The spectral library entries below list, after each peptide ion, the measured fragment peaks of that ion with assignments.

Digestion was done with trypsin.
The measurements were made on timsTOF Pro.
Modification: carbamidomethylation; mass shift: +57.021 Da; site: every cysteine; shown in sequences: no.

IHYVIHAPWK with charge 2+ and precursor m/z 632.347
110.302 18
251.146 25 b2
285.143 15
333.188 33 y2
375.225 20
379.218 16
394.215 15
409.719 15
414.210 32 b3
415.208 31
430.234 21
430.244 26 y3
431.244 37
462.086 14
480.764 14
489.749 15
501.278 30 y4
513.275 57 b4
569.356 19
575.803 69 y9++
576.306 72 y9++ iso1
579.207 14
584.315 93
603.728 14
605.299 18
614.748 17
624.839 14
638.323 25
638.339 17 y5
651.254 14
660.224 15
752.423 24
763.423 40 b6
792.334 16
850.487 45 y7
890.398 16
891.379 14
920.374 19
1013.548 100 y8
1016.535 61
Confidence: near certain, 99%

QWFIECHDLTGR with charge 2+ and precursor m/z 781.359
333.179 8 y3
444.203 7 b3-H2O
446.266 14 y4
462.206 18 b3
477.157 7
550.641 6
550.752 5 y9++
561.295 8 y5
575.297 11 b4
576.285 7
624.795 7
668.274 6
682.314 6
689.303 6
695.237 6
698.351 10 y6
704.335 7 b5
706.635 6
717.323 11 y11++
717.729 6
725.317 6
731.353 7
743.325 6
763.833 14
772.351 52 precursor-H2O++
772.847 100 precursor-NH3++
773.827 5
783.384 12
783.873 6
858.386 7 y7
859.389 11
987.418 29 y8
988.438 8
989.429 14
1100.505 14 y9
1131.506 6
1133.514 6
1247.578 11 y10
1248.565 6
1249.565 6
Confidence: near certain, 99%